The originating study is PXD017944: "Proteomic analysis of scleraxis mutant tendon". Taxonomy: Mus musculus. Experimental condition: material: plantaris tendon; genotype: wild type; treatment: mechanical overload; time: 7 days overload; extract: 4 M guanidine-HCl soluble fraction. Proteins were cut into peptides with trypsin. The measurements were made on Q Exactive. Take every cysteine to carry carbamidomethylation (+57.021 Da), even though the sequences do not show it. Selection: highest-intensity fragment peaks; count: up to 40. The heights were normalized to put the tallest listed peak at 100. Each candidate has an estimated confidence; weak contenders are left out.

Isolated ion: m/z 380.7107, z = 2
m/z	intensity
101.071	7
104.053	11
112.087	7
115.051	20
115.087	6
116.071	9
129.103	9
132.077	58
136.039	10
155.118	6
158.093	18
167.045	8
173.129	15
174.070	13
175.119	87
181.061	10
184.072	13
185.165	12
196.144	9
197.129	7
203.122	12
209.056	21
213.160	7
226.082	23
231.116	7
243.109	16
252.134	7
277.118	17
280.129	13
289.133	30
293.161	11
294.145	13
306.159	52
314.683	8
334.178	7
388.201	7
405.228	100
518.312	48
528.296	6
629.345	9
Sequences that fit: {"NLGAVMR": "80%"}
Neutral mass: 759.407 Da
Ions assigned:
104.053 → immonium M
112.087 → immonium R-NH3
158.093 → y1-NH3+
175.119 → y1+
203.122 → internal-VM-CO
231.116 → internal-VM
289.133 → y2-NH3+
306.159 → y2+
388.201 → y3-NH3+
405.228 → y3+
629.345 → y6-NH3+